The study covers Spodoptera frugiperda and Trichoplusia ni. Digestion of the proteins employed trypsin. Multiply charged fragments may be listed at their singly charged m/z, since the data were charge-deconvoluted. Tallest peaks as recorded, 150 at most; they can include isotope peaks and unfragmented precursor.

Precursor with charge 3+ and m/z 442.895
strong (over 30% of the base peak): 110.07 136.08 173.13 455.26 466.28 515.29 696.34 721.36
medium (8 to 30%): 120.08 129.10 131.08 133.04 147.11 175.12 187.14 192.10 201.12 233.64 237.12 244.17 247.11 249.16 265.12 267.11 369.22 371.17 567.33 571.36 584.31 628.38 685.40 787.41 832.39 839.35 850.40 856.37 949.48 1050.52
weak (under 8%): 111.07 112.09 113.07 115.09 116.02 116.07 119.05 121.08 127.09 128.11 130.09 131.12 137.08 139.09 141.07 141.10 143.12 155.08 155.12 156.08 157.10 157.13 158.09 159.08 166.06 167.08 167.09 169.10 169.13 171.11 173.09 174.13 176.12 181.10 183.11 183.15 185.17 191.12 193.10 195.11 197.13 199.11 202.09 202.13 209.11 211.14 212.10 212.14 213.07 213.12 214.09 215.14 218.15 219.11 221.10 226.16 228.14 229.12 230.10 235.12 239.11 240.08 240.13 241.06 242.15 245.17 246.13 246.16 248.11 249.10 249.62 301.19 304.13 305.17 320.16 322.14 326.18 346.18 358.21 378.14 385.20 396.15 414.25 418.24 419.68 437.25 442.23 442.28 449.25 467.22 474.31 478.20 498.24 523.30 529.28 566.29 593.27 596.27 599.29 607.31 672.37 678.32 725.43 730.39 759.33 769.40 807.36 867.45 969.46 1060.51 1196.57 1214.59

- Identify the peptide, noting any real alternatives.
  IYTVEHEPGGPK
Probability: 0.99

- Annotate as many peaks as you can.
  imm. H at 110.07 | imm. H isotope at 111.07 | y1-H2O at 129.10 | y1-NH3 at 130.09 | imm. Y at 136.08 | imm. Y isotope at 137.08 | y1 at 147.11 | int. PGG at 212.10 | y2-H2O at 226.16 | y5 2+ at 228.14 | y2 at 244.17 | y2 isotope at 245.17 | a2 at 249.16 | y3 at 301.19 | y4 at 358.21 | int. EHE-H2O at 378.14 | int. EHE at 396.15 | y5 at 455.26 | int. TVEH at 467.22 | y6-H2O at 566.29 | y6 at 584.31 | y7 at 721.36 | y8-H2O at 832.39 | y8 at 850.40 | y9 at 949.48 | y10 at 1050.52 | y11-NH3 at 1196.57